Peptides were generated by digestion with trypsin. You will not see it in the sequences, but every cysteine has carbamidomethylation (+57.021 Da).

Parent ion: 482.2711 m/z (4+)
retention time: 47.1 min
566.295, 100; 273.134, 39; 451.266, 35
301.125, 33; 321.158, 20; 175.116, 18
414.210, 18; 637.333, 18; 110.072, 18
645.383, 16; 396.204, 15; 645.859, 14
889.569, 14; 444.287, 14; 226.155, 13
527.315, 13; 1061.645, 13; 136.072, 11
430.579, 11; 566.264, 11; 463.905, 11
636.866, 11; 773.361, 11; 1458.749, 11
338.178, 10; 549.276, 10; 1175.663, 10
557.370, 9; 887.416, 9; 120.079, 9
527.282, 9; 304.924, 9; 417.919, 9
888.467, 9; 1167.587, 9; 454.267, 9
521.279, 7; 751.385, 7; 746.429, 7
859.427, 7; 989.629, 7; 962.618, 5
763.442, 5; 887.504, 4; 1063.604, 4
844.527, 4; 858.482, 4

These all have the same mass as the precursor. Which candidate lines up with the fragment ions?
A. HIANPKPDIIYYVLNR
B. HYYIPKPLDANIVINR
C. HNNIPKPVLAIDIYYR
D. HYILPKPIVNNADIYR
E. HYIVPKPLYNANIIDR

It's D: HYILPKPIVNNADIYR. b and y ions matched in the spectrum: 2 for A, 2 for B, 2 for C, 12 for D and 3 for E.

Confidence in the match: 99%
Fragment assignments: 110.072 (immonium H), 175.116 (y1), 226.155 (internal-PK), 273.134 (a2), 301.125 (b2), 321.158 (y2-NH3), 338.178 (y2), 396.204 (b3-H2O), 414.210 (b3), 430.579 (b11^3), 451.266 (y3), 454.267 (b12^3), 549.276 (y4-NH3), 566.295 (y4), 636.866 (b11-NH3^2), 637.333 (y5), 645.383 (b11^2), 751.385 (y6), 1061.645 (b9), 1458.749 (b13-NH3)